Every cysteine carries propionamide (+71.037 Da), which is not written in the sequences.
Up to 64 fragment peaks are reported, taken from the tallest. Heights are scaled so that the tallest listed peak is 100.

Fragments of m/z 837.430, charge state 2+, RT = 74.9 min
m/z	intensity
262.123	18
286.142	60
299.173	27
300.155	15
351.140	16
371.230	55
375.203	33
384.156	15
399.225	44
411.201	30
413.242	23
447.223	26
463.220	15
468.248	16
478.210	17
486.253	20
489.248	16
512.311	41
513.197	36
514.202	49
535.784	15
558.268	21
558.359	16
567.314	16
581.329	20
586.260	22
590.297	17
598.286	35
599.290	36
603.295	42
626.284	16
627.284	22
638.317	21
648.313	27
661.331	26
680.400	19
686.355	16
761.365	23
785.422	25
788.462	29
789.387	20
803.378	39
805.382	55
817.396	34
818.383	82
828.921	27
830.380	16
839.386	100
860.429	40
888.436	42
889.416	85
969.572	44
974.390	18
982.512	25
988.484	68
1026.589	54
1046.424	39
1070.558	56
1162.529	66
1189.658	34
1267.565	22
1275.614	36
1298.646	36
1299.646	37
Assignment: VDAILCVAGGWAGGN(deam)AK
Est. probability: 0.90
Alternatives: none found
Chemical formula: C73H116N20O23S; Theoretical neutral mass: 1672.8243 Da; Share of listed intensity explained: 34%; Bond coverage: 8 of 16; From protein: Dihydropteridine reductase (QDPR, P09417); Organism: Homo sapiens; Observed mass: 1672.845 Da; Order taken from the database: V1-A3, G10-A12, G13-K17
What each peak is: b(3) = 286.142, int. DAI = 300.155, a(4) = 371.230, b(4) = 399.225, int. DAIL = 413.242, y(5) = 447.223, b(5) = 512.311, y(13)²⁺ = 638.317, b(6) = 686.355, y(8) = 761.365, b(7) = 785.422, y(9) = 818.383, p-NH3²⁺ = 828.921, y(10) = 889.416, y(11) = 988.484, y(12) = 1162.529, y(13) = 1275.614

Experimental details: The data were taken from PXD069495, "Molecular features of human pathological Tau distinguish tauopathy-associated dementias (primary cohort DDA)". This one is from Homo sapiens. Recorded for this sample: material: cerebral cortex; clinical group: chronic traumatic encephalopathy; extract: sarkosyl-insoluble fraction. Peptides were produced with trypsin as the protease. The measurements were made on timsTOF Pro.